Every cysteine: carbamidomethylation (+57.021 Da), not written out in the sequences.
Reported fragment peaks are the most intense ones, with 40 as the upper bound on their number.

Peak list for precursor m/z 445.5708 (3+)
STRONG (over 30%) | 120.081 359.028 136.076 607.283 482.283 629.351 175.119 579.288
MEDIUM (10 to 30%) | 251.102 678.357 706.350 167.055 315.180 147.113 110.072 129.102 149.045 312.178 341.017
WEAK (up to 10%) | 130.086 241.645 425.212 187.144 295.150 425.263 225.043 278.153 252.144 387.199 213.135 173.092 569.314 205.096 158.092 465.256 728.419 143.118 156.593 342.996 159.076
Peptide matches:
1. RTEGYVFGLHR (0.99)
PTMs: none; Molecular formula: C60H91N19O16; Monoisotopic mass: 1333.6891 Da; Matched intensity: 68%; Bond coverage: 7 of 10; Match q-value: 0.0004; From protein: Fetuin B (fetub, A0A1S3KK24); Location: 49-59; Termini: one end was not made by the enzyme; Order not fixed by the main ion series: R1-E3, G4-Y5
Labelled peaks:
* 110.072 = imm(H)
* 120.081 = imm(F)
* 136.076 = imm(Y)
* 156.593 = y2++
* 158.092 = y1-NH3
* 175.119 = y1
* 205.096 = int. FG
* 213.135 = y3++
* 241.645 = y4++
* 295.150 = y2-NH3
* 312.178 = y2
* 315.180 = y5++
* 387.199 = b3
* 425.263 = y3
* 465.256 = y4-NH3
* 482.283 = y4
* 579.288 = a5
* 607.283 = b5
* 629.351 = y5
* 678.357 = a6
* 706.350 = b6
* 728.419 = y6

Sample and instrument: Sample from Salmo salar. Sample details: material: blood serum. Cleavage enzyme: trypsin. Tandem mass spectra were obtained on Q Exactive by means of HCD fragmentation.